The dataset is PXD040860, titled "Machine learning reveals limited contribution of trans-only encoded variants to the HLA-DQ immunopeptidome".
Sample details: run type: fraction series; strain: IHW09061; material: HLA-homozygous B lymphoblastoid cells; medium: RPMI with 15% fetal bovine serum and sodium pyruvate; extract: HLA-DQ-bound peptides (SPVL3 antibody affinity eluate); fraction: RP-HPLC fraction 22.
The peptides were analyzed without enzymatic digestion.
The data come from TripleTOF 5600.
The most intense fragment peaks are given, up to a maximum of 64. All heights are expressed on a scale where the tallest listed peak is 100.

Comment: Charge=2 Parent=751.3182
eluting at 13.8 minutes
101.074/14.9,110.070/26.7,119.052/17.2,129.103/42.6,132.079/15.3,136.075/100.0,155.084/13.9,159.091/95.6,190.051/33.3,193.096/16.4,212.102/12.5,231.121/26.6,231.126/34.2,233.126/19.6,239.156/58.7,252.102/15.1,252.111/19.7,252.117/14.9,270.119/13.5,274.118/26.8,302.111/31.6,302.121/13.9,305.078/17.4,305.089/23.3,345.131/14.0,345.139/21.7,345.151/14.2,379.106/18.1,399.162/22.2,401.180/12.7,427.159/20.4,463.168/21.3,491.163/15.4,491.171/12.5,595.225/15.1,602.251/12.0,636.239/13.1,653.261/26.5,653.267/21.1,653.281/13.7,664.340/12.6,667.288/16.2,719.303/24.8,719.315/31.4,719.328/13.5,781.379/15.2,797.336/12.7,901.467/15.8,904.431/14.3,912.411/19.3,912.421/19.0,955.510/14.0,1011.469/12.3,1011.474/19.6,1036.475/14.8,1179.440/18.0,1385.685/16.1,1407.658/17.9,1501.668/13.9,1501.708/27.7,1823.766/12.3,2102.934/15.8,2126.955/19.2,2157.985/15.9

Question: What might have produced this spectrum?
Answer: [+42.0106]-M[+15.9949]DWVMKHNGPND
Probability: 0.99

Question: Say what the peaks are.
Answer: imm(H) = 110.07, imm(W) = 159.09, b1 = 190.05, b2 = 305.08, y3 = 345.14, int(DWV) = 401.18, b3-CH4SO = 427.16, a3 = 463.17, b3 = 491.16, y6-NH3 = 636.24, y6 = 653.26, parent-CH4SO(2+) = 719.32, y7 = 781.38, y8 = 912.41, y9 = 1011.47, b8-CH4SO = 1036.48

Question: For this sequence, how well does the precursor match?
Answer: Expected m/z 751.3136; deviation +6.2 ppm.

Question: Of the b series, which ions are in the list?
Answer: b1, b2 and b3.

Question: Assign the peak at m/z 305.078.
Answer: The peak at m/z 305.078 is assigned to b2, which represents the first 2 residues (MD), charge 1+.